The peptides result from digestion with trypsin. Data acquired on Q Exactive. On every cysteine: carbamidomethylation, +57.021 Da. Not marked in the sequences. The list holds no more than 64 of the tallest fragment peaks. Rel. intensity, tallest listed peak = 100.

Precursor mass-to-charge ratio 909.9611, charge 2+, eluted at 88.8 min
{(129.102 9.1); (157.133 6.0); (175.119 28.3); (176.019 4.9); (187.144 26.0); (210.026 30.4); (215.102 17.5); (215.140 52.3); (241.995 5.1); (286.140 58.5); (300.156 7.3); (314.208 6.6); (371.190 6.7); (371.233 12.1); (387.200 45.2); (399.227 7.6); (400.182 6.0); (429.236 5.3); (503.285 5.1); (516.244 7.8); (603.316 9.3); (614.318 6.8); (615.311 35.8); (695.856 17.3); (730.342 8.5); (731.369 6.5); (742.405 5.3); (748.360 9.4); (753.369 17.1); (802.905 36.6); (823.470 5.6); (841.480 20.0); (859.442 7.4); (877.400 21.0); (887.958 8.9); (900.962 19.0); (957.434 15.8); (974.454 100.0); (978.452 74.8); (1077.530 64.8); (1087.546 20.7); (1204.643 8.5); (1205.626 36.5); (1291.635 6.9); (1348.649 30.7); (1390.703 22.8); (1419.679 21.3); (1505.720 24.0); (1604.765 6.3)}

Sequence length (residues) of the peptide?
The peptide has 16 residues.

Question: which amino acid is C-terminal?
Arginine, symbol R.

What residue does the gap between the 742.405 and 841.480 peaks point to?
The gap comes to 99.075. The residue that fits is valine (V), residue mass 99.068.

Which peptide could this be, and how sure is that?
TLVDGQKVTFDVEPDR
Probability: 99%

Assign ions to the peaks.
* 175.119 = y1
* 387.200 = y3
* 516.244 = y4
* 615.311 = y5
* 730.342 = y6
* 877.400 = y7
* 978.452 = y8
* 1077.530 = y9
* 1205.626 = y10
* 603.316 = y10^2
* 1390.703 = y12
* 695.856 = y12^2
* 1505.720 = y13
* 753.369 = y13^2
* 802.905 = y14^2
* 859.442 = y15^2
* 215.140 = b2
* 314.208 = b3
* 429.236 = b4
* 614.318 = b6
* 742.405 = b7
* 841.480 = b8
* 1204.643 = b11
* 823.470 = b8-H2O
* 187.144 = a2
* 900.962 = precursor-H2O^2
* 400.182 = int(VDGQ)
Probably co-isolated: VDAIAGGFLPENSGANSAK (2+, m/z 909.45): b2 215.102, b3 286.140, b4 399.227, y8 748.360, y10 974.454, y11 1087.546, y13 1291.635, y14 1348.649